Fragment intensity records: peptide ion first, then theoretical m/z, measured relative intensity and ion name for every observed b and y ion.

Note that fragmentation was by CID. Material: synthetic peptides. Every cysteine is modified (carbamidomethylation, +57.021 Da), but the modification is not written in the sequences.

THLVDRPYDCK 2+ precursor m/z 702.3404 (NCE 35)
239.114=11 = b2,307.143=39 = y2,352.198=16 = b3,
422.170=2 = y3,451.266=4 = b4,549.272=2 = b9(2+),
566.293=23 = b5,583.287=5 = y9(2+),585.234=1 = y4,
629.288=6 = b10(2+),651.817=10 = y10(2+),682.286=10 = y5,
722.394=9 = b6,838.388=30 = y6,953.415=12 = y7,
982.510=4 = b8,1052.483=25 = y8,1097.537=100 = b9,
1165.567=33 = y9,1257.568=4 = b10

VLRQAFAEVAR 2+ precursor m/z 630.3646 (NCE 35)
213.160=4 = b2,246.156=3 = y2,345.224=58 = y3,
346.690=8 = y6(2+),369.261=28 = b3,458.256=8 = b8(2+),
474.267=11 = y4,497.319=8 = b4,507.790=4 = b9(2+),
524.288=17 = y9(2+),543.309=2 = b10(2+),545.304=19 = y5,
568.357=7 = b5,580.830=4 = y10(2+),692.373=33 = y6,
715.425=12 = b6,763.410=44 = y7,786.462=17 = b7,
891.468=75 = y8,915.505=100 = b8,1014.573=27 = b9,
1085.610=52 = b10

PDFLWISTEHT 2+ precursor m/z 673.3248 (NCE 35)
213.087=9 = b2,257.124=4 = y2,360.155=33 = b3,
386.167=4 = y3,437.209=1 = y7(2+),473.239=30 = b4,
487.215=16 = y4,493.751=4 = y8(2+),567.285=4 = y9(2+),
574.247=85 = y5,613.796=91 = b10(2+),624.798=5 = y10(2+),
659.319=39 = b5,687.331=58 = y6,772.403=59 = b6,
859.435=15 = b7,873.410=100 = y7,960.483=2 = b8,
986.494=23 = y8,1089.525=4 = b9,1133.563=17 = y9,
1226.584=2 = b10,1248.589=5 = y10

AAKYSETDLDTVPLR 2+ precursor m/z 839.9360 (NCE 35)
271.176=6 = b3,385.256=100 = y3,434.240=28 = b4,
464.759=2 = y8(2+),484.324=20 = y4,490.240=3 = b9(2+),
521.272=7 = b5,547.754=2 = b10(2+),579.804=3 = y10(2+),
585.372=57 = y5,598.278=3 = b11(2+),623.320=1 = y11(2+),
650.314=21 = b6,696.338=2 = b13(2+),700.399=32 = y6,
751.362=18 = b7,752.880=7 = b14(2+),768.899=60 = y13(2+),
804.417=11 = y14(2+),813.483=44 = y7,866.389=25 = b8,
928.510=29 = y8,979.473=14 = b9,1029.557=45 = y9,
1094.500=33 = b10,1158.600=21 = y10,1195.548=9 = b11,
1245.632=68 = y11,1294.616=73 = b12,1391.669=3 = b13,
1408.695=44 = y12,1504.753=3 = b14

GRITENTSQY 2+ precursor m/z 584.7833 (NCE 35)
182.081=12 = y1,214.130=3 = b2,310.140=18 = y2,
327.214=4 = b3,386.701=8 = b7(2+),397.172=13 = y3,
428.262=12 = b4,430.217=11 = b8(2+),494.246=100 = b9(2+),
498.219=8 = y4,557.304=24 = b5,612.262=10 = y5,
671.347=20 = b6,741.305=5 = y6,772.395=45 = b7,
842.353=5 = y7,859.427=50 = b8,955.437=2 = y8,
987.485=50 = b9

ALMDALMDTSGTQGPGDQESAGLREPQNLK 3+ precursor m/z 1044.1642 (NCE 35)
431.196=3 = b4,442.751=2 = y7(2+),499.293=2 = y8(2+),
502.233=4 = b5,527.804=7 = y9(2+),563.322=3 = y10(2+),
599.351=7 = y5,606.838=5 = y11(2+),615.317=11 = b6,
671.360=2 = y12(2+),728.394=5 = y6,735.389=8 = y13(2+),
746.358=8 = b7,792.902=3 = y14(2+),821.413=3 = y15(2+),
861.384=9 = b8,869.940=39 = y16(2+),884.495=2 = y7,
898.450=100 = y17(2+),962.432=29 = b9,1013.003=22 = y19(2+),
1054.600=2 = y9,1085.030=39 = y21(2+),1106.486=2 = b11,
1135.554=30 = y22(2+),1193.068=55 = y23(2+),1202.049=5 = b24(2+),
1207.533=5 = b12,1212.670=2 = y11,1258.588=74 = y24(2+),
1266.571=4 = b25(2+),1315.097=27 = b26(2+),1335.592=12 = b13,
1341.712=2 = y12,1350.648=10 = y26(2+),1379.126=2 = b27(2+),
1392.613=6 = b14,1408.162=10 = y27(2+),1436.148=2 = b28(2+),
1469.771=4 = y13,1473.682=8 = y28(2+),1492.690=5 = b29(2+),
1661.715=2 = b17,1918.816=2 = b19

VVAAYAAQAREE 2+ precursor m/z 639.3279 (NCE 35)
199.144=4 = b2,270.181=7 = b3,277.103=11 = y2,
341.218=10 = b4,387.691=2 = y7(2+),433.204=38 = y3,
469.222=2 = y8(2+),501.280=20 = b10(2+),504.241=63 = y4,
504.741=16 = y9(2+),540.259=13 = y10(2+),565.801=100 = b11(2+),
575.319=34 = b6,589.794=5 = y11(2+),632.300=15 = y5,
646.356=6 = b7,703.337=45 = y6,774.374=68 = y7,
845.452=35 = b9,937.437=30 = y8,1001.553=62 = b10,
1008.474=10 = y9,1079.512=21 = y10,1130.595=13 = b11